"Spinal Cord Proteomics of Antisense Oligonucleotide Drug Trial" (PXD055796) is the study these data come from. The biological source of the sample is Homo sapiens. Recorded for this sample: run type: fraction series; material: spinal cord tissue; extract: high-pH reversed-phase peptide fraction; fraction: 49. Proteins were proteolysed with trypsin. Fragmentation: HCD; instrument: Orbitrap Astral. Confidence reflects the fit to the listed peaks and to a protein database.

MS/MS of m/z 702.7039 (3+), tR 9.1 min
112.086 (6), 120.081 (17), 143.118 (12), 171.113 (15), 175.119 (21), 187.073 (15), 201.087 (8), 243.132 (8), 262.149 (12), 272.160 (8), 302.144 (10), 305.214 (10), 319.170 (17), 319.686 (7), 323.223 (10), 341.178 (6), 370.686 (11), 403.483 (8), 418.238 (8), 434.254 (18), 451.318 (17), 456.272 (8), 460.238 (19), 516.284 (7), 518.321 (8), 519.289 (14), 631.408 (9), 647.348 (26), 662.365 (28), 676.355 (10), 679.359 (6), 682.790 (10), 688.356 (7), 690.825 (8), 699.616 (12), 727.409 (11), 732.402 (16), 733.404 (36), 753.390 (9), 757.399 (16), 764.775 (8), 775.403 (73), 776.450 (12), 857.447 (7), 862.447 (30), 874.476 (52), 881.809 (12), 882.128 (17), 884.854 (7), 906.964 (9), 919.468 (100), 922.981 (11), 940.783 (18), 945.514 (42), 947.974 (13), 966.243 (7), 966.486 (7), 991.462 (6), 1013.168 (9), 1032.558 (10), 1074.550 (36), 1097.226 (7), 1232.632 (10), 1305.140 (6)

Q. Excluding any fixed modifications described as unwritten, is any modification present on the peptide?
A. Yes, record a TMTpro tag on the N-terminus.

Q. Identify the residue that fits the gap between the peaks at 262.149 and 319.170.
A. Gap 57.021: glycine (G), residue mass 57.021.

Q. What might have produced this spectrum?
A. [TMTpro]-ELDAEGLEAVQQTVGSR
Estimated confidence: confident, 99%

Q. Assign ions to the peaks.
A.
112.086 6 Imm-R-NH3
120.081 17 ?
143.118 12 int(GL-CO)
171.113 15 int(GL)
175.119 21 y_1
187.073 15 int(DA)
201.087 8 int(AE)
243.132 8 int(LE)
262.149 12 y_2
272.160 8 ?
302.144 10 y_3-NH3
305.214 10 cleaved tag
319.170 17 y_3
319.686 7 ?
323.223 10 ?
341.178 6 ?
370.686 11 ?
403.483 8 ?
418.238 8 y_4
434.254 18 b_1
451.318 17 ?
456.272 8 ?
460.238 19 ?
516.284 7 ?
518.321 8 ?
519.289 14 y_5
631.408 9 ?
647.348 26 y_6
662.365 28 b_3
676.355 10 ?
679.359 6 ?
682.790 10 ?
688.356 7 ?
690.825 8 ?
699.616 12 ?
727.409 11 ?
732.402 16 ?
733.404 36 b_4
753.390 9 ?
757.399 16 y_7-H2O
764.775 8 ?
775.403 73 y_7
776.450 12 ?
857.447 7 y_8-NH3
862.447 30 b_5
874.476 52 y_8
881.809 12 ?
882.128 17 ?
884.854 7 ?
906.964 9 ?
919.468 100 b_6
922.981 11 ?
940.783 18 ?
945.514 42 y_9
947.974 13 ?
966.243 7 ?
966.486 7 ?
991.462 6 ?
1013.168 9 ?
1032.558 10 b_7
1074.550 36 y_10
1097.226 7 ?
1232.632 10 b_9
1305.140 6 ?

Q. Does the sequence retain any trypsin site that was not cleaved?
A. Zero.

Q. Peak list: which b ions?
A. b1, b3, b4, b5, b6, b7 and b9.